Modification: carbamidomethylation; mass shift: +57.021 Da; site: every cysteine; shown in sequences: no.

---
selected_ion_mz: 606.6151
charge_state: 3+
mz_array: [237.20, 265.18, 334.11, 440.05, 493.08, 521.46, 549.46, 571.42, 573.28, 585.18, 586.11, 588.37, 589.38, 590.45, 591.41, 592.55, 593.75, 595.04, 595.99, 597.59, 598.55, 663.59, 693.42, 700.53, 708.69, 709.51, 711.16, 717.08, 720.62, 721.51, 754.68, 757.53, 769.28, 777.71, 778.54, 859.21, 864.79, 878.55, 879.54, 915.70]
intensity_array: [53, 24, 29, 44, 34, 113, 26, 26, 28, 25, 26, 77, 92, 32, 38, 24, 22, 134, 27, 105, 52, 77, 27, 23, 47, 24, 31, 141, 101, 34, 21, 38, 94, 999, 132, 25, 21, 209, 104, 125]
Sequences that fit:
#1 TYNNIDLNLDADHGDK | high, 99%
PTMs: none; Formula: C76H116N22O30; Theoretical neutral mass: 1816.8228 Da; Error: +0.4 ppm; Share of listed intensity explained: 44%; Backbone bonds with an ion: 7 of 15; Order taken from the database: I5-D6, L7-L9, D10-A11, D12-K16
Peak annotations:
777.71  y14++
720.62  y13++
588.37  b5-H2O
663.59  y12++
237.20  a2
757.53  y7
571.42  y5
549.46  y10++
859.21  y15++
265.18  b2

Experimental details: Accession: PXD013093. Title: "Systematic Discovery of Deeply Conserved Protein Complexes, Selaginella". Taxon: Selaginella moellendorffii. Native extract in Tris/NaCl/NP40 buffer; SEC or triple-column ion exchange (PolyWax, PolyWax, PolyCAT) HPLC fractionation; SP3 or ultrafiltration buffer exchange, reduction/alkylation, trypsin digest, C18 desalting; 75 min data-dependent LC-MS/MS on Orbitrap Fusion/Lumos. Sample details: run type: fraction series; material: green tissue; extract: native protein extract, size exclusion chromatography; fraction: SEC fraction 30. Digestion enzyme: trypsin. The peptides were measured on Orbitrap Fusion Lumos. MS2 resolution: low (0.5 m/z tolerance).